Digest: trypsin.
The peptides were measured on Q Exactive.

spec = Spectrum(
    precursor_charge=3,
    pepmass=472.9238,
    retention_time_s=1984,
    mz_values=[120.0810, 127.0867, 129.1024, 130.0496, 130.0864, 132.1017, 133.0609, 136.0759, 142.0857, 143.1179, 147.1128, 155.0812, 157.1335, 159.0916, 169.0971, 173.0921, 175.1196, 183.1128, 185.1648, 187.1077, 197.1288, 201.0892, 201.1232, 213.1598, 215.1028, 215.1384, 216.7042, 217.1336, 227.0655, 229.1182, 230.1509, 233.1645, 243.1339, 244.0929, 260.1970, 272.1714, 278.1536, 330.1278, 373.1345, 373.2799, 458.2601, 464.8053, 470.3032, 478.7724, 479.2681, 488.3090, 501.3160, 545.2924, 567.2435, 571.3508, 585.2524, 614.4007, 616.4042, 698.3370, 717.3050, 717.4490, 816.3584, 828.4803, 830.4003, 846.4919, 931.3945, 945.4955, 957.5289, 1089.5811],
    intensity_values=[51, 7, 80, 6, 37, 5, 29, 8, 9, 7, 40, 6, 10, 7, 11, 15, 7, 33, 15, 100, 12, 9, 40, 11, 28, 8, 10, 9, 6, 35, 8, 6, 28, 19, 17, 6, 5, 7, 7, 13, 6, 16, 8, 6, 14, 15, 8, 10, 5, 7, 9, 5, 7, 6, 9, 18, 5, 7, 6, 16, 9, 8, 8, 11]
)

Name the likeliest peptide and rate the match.
LDVDQETKDLLK
Match probability: 0.99

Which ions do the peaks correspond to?
129.1024 [y1-H2O], 130.0864 [y1-NH3], 147.1128 [y1], 201.1232 [a2], 229.1182 [b2], 260.1970 [y2], 330.1278 [internal DVD], 373.1345 [internal DQE], 373.2799 [y3], 458.2601 [internal TKDL], 470.3032 [y4-H2O], 478.7724 [y8-H2O^2], 479.2681 [y8-NH3^2], 488.3090 [y4], 545.2924 [y9^2], 616.4042 [y5], 717.4490 [y6], 828.4803 [y7-H2O], 846.4919 [y7], 957.5289 [y8-NH3], 1089.5811 [y9]

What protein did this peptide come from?
Ribosomal protein S17e (AA0117_g1326, A0A177DY93, Alternaria alternata), residues 102 to 113 (shared; other genes: 1).

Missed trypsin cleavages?
Yes; the enzyme missed 1, after K8.